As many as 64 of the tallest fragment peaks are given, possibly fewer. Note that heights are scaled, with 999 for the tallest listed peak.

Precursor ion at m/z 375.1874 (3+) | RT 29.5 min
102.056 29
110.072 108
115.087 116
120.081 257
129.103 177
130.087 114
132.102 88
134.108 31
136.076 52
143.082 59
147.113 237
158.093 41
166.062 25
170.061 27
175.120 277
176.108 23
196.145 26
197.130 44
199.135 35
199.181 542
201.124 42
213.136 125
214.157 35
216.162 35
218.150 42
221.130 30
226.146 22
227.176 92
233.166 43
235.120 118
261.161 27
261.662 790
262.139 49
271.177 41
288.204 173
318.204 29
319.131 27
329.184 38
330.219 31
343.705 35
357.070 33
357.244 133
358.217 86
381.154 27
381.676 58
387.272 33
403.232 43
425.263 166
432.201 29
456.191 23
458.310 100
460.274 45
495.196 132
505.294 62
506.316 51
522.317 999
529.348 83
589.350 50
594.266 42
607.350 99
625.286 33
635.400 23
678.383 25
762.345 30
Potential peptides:
1. IFTHDSFEK (confidence 0.90)
PTMs: none
Molecular formula: C52H74N12O16
Monoisotopic mass: 1122.5346 Da
Bonds covered: 4 of 8
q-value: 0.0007
From protein: tRNA (guanine(37)-N(1))-methyltransferase (TRMT5, Q32P41)
Protein's organism: Homo sapiens
Precursor neutral mass: 1122.540 Da
Order not shown by the fragments: I1-F2, D5-E8
Assigned peaks: 120.081 (immonium F), 147.113 (y1), 129.103 (y1-H2O), 130.087 (y1-NH3), 110.072 (immonium H), 381.676 (y6++), 233.166 (a2), 625.286 (y5), 762.345 (y6), 102.056 (immonium E), 432.201 (y7++), 261.161 (b2)

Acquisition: Origin (species): Homo sapiens. Sample details: strain: U-2 OS; material: cells. Protease: trypsin. Mass spectrometer Q Exactive HF, fragmentation HCD.